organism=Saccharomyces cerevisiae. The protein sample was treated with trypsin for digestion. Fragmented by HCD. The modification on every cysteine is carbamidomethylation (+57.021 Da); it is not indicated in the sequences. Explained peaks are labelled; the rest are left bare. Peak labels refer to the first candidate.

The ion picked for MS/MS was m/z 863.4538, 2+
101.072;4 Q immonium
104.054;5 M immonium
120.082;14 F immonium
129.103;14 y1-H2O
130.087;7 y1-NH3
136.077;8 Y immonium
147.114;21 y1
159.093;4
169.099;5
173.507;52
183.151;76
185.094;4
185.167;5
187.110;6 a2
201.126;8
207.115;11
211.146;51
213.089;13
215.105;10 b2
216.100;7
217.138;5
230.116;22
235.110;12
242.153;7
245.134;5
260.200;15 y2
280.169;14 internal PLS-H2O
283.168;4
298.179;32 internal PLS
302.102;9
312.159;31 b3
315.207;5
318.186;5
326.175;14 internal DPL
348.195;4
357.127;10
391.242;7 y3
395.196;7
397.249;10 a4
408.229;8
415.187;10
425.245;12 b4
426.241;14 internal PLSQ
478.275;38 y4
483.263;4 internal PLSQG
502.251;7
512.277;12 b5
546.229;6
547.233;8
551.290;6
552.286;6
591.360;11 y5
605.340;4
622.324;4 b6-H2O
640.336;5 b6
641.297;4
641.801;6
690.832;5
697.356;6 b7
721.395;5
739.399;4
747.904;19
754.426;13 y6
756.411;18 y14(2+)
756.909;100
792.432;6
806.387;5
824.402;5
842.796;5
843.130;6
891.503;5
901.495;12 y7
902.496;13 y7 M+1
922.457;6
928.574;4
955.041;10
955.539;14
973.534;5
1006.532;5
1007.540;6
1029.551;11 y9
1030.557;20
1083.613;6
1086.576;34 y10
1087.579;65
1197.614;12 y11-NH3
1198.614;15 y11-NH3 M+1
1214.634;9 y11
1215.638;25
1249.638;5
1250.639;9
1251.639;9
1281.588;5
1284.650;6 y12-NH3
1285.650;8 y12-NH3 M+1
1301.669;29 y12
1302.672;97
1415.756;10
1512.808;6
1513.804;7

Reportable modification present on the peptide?
No, there is none to report.

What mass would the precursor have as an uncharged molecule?
The m/z less the proton mass (1.00728), all multiplied by 2, is 1724.893 Da.

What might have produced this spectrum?
VDPLSQGGAFYISMIK 99%

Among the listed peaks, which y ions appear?
y1, y2, y3, y4, y5, y6, y7, y9, y10, y11, y12 and y14.